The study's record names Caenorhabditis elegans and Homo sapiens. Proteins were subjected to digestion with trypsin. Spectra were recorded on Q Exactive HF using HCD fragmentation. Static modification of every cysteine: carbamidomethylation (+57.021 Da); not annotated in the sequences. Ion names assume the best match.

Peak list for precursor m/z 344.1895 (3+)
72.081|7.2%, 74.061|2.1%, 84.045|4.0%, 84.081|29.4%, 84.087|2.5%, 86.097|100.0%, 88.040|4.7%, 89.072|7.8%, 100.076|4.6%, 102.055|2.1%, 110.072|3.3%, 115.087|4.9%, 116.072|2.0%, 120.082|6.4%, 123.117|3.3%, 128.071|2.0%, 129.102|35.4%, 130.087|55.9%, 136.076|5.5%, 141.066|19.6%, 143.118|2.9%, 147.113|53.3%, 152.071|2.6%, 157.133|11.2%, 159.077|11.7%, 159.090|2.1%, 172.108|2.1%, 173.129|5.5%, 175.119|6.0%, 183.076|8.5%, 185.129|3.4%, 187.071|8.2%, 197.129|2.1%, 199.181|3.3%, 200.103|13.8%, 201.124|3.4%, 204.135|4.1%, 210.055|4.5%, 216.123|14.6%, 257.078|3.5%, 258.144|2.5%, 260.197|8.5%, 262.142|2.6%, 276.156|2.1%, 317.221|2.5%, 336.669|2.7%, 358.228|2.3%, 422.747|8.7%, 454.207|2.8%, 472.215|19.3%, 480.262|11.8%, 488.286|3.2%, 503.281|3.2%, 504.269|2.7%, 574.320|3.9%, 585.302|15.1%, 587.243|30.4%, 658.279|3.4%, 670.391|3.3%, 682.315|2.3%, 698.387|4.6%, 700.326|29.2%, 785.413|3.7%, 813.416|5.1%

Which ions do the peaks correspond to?
y1 at 147.113, y1^2 at 74.061, y2 at 260.197, y6^2 at 358.228, y7^2 at 422.747, y8^2 at 480.262, b2 at 187.071, b4 at 472.215, b6 at 658.279, y1-18 at 129.102, y1-17 at 130.087, b4-18 at 454.207, a2 at 159.077, immonium E-18 at 84.045, immonium K-17 at 84.081, immonium L/I at 86.097, immonium D at 88.040, immonium E at 102.055

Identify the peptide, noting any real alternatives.
ADERADLIK - confident, 99%

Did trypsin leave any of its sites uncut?
Cleavage did not occur after R4; the total is 1.

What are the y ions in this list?
y1, y2, y6, y7 and y8.

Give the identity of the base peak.
Assignment for m/z 86.097: immonium L/I, i.e. the immonium ion of leucine or isoleucine.

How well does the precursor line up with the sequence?
The deviation from the calculated m/z of 344.1891 is +1.2 ppm.